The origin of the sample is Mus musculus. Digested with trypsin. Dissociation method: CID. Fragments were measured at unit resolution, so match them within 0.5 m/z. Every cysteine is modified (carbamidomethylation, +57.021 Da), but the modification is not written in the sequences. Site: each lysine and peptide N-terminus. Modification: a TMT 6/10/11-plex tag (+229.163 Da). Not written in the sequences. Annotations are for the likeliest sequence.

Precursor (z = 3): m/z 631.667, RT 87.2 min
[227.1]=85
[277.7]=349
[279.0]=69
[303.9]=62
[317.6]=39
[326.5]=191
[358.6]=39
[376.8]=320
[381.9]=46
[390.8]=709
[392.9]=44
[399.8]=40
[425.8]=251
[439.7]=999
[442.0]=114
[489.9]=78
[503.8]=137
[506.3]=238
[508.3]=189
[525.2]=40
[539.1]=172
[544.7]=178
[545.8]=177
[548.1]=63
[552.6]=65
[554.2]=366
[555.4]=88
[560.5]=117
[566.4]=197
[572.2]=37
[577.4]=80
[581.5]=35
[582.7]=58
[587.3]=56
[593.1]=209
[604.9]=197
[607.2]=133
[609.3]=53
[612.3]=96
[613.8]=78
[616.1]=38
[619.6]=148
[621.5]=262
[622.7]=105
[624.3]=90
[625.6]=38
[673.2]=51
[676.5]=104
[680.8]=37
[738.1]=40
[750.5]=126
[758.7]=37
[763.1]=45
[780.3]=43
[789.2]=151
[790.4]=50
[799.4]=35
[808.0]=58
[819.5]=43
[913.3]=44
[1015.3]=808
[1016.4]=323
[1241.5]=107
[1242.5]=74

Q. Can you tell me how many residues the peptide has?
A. 13 amino acid residues.

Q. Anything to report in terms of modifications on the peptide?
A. The answer is yes: phosphorylation on S3.

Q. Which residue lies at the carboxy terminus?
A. Y, tyrosine.

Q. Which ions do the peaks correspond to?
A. y2 +PY 279.0, y5 +QLR 676.5, y6 +L 789.2, y8 +PE 1015.3, y8++ 508.3, y10 +PE 1241.5, y10++ 621.5, b8++ 609.3, y10-H2O++ 612.3, b3-H3PO4 554.2, b3-H3PO4++ 277.7, b5-H3PO4 780.3, b5-H3PO4++ 390.8, b7-H3PO4++ 503.8, b8-H3PO4++ 560.5, b10-H3PO4++ 680.8, b4-H3PO4++ or b3++ 326.5, b5++ or b6-H3PO4++ 439.7, b11+++ or b12-H3PO4+++ 539.1, a3 or b9-H3PO4++ 624.3, b3-H3PO4 iso1 555.4, y6 iso1 790.4, y8 iso1 1016.4, y10 iso1 1242.5

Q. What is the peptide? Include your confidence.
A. RVS[+79.9663]PEPELQLRPY
Estimated probability: 99%

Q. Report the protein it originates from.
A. Interferon-induced helicase C domain-containing protein 1 (Ifih1, Q8R5F7), residues 300 to 312.

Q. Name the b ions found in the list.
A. b8.